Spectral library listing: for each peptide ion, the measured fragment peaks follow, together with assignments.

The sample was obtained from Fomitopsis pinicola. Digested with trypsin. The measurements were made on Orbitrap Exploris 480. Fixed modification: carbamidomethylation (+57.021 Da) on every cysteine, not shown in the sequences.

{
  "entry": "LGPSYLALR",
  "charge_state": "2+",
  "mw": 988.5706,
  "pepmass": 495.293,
  "peaks": [[120.081, 46], [126.056, 12], [127.087, 12], [129.103, 26], [130.086, 8], [136.076, 13, "imm Y"], [143.083, 7], [143.118, 7, "a2"], [147.113, 27], [151.252, 6], [154.050, 13], [155.082, 8], [157.097, 9], [158.093, 6, "y1-NH3"], [171.076, 12], [171.113, 11, "b2"], [171.149, 15], [175.119, 35, "y1"], [185.092, 9], [187.145, 10], [189.088, 30], [201.124, 10], [217.082, 47], [219.150, 17], [226.550, 100], [247.145, 9], [269.603, 8], [294.183, 13], [303.177, 8], [306.623, 7], [311.066, 13], [312.062, 9], [316.151, 7], [359.240, 10, "y3"], [374.216, 19], [377.641, 9], [378.137, 7], [410.241, 17, "y7++"], [441.694, 8], [471.141, 7], [472.325, 13, "y4"], [501.314, 9], [502.272, 36], [525.659, 8], [534.751, 8], [615.360, 11], [635.388, 34, "y5"], [715.450, 9], [722.420, 45, "y6"], [728.444, 27], [743.443, 20], [759.458, 12], [819.479, 10, "y7"], [876.491, 33, "y8"], [877.506, 9]]
}
Probability: 0.99